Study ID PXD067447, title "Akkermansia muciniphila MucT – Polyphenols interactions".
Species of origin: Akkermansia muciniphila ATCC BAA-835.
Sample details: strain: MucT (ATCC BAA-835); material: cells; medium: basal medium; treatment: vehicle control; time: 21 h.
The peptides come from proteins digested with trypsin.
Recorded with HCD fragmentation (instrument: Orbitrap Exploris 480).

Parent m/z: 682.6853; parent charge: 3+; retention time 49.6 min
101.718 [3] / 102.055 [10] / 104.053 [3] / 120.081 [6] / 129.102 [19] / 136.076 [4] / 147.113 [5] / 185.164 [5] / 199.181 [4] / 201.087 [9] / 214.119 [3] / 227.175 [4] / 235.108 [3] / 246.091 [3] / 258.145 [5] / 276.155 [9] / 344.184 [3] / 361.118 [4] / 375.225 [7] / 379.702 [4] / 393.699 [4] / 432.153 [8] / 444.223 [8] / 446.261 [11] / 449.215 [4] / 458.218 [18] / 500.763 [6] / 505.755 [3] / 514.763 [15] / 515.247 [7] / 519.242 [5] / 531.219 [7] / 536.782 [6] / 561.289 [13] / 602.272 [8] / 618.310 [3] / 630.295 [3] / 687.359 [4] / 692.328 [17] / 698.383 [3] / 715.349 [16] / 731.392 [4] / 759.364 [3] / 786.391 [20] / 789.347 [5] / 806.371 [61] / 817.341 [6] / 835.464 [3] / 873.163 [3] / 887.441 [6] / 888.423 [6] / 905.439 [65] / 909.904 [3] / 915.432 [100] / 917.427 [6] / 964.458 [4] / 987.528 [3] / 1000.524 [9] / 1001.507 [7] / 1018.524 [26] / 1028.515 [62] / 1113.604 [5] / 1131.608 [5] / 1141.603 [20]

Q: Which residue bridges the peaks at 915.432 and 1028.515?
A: Taking the difference yields 113.083, in agreement with leucine or isoleucine (L/I), residue mass 113.084.

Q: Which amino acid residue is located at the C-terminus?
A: K (lysine).

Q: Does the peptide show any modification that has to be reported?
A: The answer is no.

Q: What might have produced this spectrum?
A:
  GRWDSIAELLVNMDAVEK - high

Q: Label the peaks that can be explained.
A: E immonium 102.055, M immonium 104.053, y1-H2O 129.102, y1 147.113, internal-LL-CO 199.181, internal-AE 201.087, internal-VN 214.119, internal-LL 227.175, internal-NM 246.091, y2-H2O 258.145, y2 276.155, internal-NMD 361.118, y3 375.225, b7++ 393.699, internal-NMDA 432.153, y8-H2O++ 444.223, y4 446.261, b8-H2O++ 449.215, b8++ 458.218, y9-H2O++ 500.763, b9-H2O++ 505.755, b9++ 514.763, y5 561.289, b5 602.272, a6 687.359, y6 692.328, b6 715.349, b7 786.391, y7-NH3 789.347, y7 806.371, a8 887.441, y8 905.439, b8 915.432, a9 1000.524, y9-NH3 1001.507, y9 1018.524, b9 1028.515, y10-H2O 1113.604, y10 1131.608, b10 1141.603

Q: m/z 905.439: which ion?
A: The m/z 905.439 peak is y8, meaning the last 8 residues (VNMDAVEK), charge 1+.

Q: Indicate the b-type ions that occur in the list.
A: b5, b6, b7, b8, b9 and b10.

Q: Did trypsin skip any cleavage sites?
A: Yes, 1: after R2.